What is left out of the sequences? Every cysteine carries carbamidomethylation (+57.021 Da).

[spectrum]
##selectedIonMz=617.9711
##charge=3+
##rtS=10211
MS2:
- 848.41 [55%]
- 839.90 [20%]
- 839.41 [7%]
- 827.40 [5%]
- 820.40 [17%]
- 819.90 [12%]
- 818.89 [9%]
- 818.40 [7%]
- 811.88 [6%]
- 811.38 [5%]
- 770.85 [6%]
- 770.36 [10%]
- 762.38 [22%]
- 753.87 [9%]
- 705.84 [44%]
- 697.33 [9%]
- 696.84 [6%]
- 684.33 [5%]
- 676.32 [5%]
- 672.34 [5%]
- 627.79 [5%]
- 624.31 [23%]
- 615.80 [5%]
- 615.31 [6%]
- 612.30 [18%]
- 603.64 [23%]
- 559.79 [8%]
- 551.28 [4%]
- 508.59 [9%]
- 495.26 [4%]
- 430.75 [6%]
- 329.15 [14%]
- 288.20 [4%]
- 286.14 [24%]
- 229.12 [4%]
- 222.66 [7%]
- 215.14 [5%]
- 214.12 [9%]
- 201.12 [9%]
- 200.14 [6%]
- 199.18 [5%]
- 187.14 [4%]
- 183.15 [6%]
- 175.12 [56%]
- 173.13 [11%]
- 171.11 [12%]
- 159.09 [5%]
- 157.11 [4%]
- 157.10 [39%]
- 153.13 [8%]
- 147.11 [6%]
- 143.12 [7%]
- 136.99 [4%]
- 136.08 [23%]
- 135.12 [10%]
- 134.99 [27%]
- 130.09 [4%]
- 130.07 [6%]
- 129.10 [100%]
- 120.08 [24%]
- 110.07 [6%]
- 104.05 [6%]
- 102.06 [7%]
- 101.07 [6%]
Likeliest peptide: [Carbamyl]-LGDLYEEEMRELRR
Match probability: 99%
Modified residues: carbamylation on the N-terminus | Theoretical neutral mass: 1850.8945 Da | Bonds covered: 10 of 13 | Protein: Vimentin (VIM, P08670) | Measured neutral mass: 1850.891 Da
Peak annotations:
102.06  immonium E
104.05  immonium M
129.10  a1
136.08  immonium Y
157.10  b1
157.11  y1-H2O
175.12  y1
201.12  int DL-CO
214.12  b2
222.66  y3 2+
229.12  int DL
286.14  int GDL
329.15  b3
430.75  y6 2+
495.26  y7 2+
508.59  y11 3+
551.28  y8-NH3 2+
559.79  y8 2+
612.30  precursor-NH3 3+
615.31  y9-H2O 2+
615.80  y9-NH3 2+
624.31  y9 2+
696.84  y10-H2O 2+
697.33  y10-NH3 2+
705.84  y10 2+
753.87  y11-NH3 2+
762.38  y11 2+
811.38  y12-NH3 2+
811.88  y12-NH3 2+ M+1
819.90  y12 2+
820.40  y12 2+ M+1
839.90  y13-NH3 2+
848.41  y13 2+

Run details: Taxonomy: Homo sapiens. Protein digestion was performed with trypsin. The data were collected using HCD fragmentation.